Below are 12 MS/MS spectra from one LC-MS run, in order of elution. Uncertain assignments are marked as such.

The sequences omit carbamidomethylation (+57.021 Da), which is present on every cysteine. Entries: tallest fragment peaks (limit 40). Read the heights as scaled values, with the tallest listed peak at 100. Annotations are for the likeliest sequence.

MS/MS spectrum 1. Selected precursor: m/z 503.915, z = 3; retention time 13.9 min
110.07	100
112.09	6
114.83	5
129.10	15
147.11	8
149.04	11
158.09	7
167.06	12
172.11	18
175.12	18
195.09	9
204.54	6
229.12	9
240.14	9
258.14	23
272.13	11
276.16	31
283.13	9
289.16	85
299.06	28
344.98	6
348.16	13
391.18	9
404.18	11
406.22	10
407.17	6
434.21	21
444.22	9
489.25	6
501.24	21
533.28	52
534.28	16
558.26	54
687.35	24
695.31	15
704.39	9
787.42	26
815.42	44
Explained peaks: no ion series assigned
Best match: unknown

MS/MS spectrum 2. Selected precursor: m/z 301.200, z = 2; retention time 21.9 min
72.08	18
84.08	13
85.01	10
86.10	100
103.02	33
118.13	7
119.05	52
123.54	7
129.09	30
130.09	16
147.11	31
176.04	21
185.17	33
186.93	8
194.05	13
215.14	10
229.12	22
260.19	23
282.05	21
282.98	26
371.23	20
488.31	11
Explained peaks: no ion series assigned
Best match: unidentified

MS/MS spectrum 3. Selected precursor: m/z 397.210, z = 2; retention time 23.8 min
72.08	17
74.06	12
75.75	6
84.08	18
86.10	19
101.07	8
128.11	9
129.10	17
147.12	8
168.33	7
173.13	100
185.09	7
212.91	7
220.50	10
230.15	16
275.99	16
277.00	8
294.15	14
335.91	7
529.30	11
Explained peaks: no ion series assigned
Best match: none found

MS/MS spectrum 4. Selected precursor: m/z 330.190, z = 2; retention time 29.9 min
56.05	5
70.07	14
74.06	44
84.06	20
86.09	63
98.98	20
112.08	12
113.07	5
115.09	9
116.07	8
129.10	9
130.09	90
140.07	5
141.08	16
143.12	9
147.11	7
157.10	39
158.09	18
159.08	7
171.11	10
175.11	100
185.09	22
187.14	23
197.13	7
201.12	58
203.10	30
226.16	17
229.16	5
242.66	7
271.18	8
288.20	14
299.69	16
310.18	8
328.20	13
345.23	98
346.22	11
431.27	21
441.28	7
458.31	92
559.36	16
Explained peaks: no ion series assigned
Best match: no reliable match

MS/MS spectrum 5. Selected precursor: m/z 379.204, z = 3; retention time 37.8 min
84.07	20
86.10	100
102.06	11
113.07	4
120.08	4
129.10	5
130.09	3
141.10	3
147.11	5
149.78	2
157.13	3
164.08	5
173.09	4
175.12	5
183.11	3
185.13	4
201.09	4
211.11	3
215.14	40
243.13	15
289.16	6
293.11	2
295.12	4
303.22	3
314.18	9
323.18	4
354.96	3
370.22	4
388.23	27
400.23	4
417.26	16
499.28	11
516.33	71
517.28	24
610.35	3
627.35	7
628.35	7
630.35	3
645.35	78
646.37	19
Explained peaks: no ion series assigned
Best match: none found

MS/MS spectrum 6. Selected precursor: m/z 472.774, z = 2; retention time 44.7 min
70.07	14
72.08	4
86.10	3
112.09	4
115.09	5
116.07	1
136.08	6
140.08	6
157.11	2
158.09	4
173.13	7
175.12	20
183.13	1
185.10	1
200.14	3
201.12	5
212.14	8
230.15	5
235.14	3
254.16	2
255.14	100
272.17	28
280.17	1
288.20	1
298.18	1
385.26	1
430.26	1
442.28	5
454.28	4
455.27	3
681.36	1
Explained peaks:
70.07 → Imm-P
72.08 → Imm-V
112.09 → Imm-R-NH3
157.11 → y1-H2O
158.09 → y1-NH3
175.12 → y1
254.16 → b2
Best match: RPVFVNGR (doubtful)

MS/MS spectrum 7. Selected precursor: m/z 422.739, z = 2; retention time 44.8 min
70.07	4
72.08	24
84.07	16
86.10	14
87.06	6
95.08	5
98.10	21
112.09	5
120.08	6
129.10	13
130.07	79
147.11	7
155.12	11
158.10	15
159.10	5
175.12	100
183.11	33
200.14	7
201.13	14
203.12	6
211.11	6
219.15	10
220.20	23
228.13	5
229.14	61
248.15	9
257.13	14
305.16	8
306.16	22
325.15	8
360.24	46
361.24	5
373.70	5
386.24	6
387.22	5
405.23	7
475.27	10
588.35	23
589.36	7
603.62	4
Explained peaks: no ion series assigned
Best match: unassigned

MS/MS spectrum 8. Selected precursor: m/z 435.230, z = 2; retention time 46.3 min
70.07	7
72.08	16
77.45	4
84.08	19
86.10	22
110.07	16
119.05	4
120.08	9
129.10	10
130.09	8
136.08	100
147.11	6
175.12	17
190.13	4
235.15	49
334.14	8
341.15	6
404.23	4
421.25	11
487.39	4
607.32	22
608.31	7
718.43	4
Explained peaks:
84.08 → Imm-K-NH3
120.08 → Imm-F
129.10 → y1-H2O
130.09 → y1-NH3
147.11 → y1
404.23 → b4
608.31 → b6
Best match: KAGFFGDK (leaning)

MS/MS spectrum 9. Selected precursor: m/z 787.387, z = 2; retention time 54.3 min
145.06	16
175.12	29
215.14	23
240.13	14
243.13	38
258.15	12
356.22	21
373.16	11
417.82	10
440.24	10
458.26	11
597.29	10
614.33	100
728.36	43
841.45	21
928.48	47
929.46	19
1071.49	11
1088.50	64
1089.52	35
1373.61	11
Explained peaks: no ion series assigned
Best match: unidentified

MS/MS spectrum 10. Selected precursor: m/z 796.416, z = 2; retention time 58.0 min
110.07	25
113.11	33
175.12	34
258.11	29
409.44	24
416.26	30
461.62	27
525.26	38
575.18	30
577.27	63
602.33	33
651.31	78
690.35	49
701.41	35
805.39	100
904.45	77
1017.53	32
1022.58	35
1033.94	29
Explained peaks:
175.12 → y1
602.33 → b5
701.41 → b6
Best match: TTRDKVETNVAAMR (tentative) / QPDLDAHLVGEGIAR as its M+1 isotope (doubtful)

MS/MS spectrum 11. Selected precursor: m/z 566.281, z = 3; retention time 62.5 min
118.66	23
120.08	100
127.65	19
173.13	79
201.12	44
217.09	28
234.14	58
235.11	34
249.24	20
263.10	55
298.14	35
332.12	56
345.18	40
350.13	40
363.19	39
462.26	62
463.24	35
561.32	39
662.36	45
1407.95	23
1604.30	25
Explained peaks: no ion series assigned
Best match: unassigned

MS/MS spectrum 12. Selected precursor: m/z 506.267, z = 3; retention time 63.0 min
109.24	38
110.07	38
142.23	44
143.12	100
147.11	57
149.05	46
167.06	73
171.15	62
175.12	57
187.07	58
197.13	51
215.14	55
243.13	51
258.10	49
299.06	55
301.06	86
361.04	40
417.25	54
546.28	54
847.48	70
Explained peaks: no ion series assigned
Best match: unidentified

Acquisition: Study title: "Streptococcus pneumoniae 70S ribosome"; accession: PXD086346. organism=Streptococcus pneumoniae TIGR4. The study checks for ribosomal protein bL27 and its N-terminal processing in purified 70S ribosomes of Streptococcus pneumoniae. Ribosomes from wild-type TIGR4 are compared with those from a TIGR4 mutant lacking the Prp protease, one run each. Purified 70S ribosomes were lysed in LDS buffer with nuclease. 20 µg of protein was run partway into a 10% Bis-Tris gel and Coomassie stained. Each lane was cut into three slices and digested with trypsin. LC-MS/MS on a Q Exactive HF. Experimental condition: strain: TIGR4; material: purified 70S ribosome; genotype: wild type; extract: in-gel trypsin digest, three gel slices. Proteins were subjected to digestion with trypsin. The data come from Q Exactive HF.